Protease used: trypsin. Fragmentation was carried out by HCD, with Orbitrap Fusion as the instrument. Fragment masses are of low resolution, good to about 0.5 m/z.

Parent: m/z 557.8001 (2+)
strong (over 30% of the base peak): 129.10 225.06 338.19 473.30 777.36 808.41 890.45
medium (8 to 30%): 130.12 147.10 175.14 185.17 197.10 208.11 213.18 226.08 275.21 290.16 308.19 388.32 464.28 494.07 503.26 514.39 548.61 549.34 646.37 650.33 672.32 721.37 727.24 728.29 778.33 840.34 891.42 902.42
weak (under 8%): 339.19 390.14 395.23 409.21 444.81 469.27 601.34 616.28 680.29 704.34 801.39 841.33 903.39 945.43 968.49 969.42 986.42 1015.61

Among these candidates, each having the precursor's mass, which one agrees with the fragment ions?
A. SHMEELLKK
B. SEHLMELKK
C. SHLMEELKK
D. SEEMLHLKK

Select C (SHLMEELKK).

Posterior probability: 99%
Fragment assignments:
ion	m/z
y(1)-H2O	129.10
y(1)	147.10
a(2)	197.10
b(2)	225.06
y(2)	275.21
b(3)	338.19
y(3)	388.32
b(4)	469.27
y(8)++	514.39
parent-H2O++	548.61
y(5)	646.37
b(6)	727.24
b(6) 13C	728.29
y(6)	777.36
y(6) 13C	778.33
b(7)	840.34
b(7) 13C	841.33
y(7)	890.45
y(7) 13C	891.42
b(8)	968.49
b(8) 13C	969.42